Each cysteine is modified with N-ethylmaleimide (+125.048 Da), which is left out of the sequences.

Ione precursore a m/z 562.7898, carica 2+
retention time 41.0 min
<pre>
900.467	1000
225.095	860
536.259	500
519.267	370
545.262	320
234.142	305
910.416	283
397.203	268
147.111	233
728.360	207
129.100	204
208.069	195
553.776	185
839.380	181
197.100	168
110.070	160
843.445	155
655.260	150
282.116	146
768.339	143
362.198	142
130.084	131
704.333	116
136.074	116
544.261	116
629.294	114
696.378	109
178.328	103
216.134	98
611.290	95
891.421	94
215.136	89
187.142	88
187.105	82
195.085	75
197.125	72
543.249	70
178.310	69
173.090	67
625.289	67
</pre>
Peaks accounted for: y1 (147.111), y2 (234.142), y3 (397.203), y6 (696.378), y7 (843.445), y8 (900.467), y9^2 (519.267), b2 (225.095), b3 (282.116), b6 (629.294), b7 (728.360), b8 (891.421), y1-18 (129.100), y1-17 (130.084), y2-18 (216.134), b6-18 (611.290), a2 (197.100), p-18^2 (553.776), internal-HG (195.085), imm. H (110.070), imm. Y (136.074)
ID: SHGFSLVYSK
Confidence: 0.99
Mass error: -1.0 ppm
Intensity explained: 64%
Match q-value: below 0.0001
Measured neutral mass: 1123.565 Da
Order not shown by the fragments: S5-L6

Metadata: Species in the dataset: Yarrowia lipolytica and Rhodotorula toruloides. Experimental condition: strain: IFO0880; material: cells; method: label-free data-dependent acquisition, Orbitrap Fusion Lumos. The proteins had been digested by trypsin. Peptides were fragmented with HCD.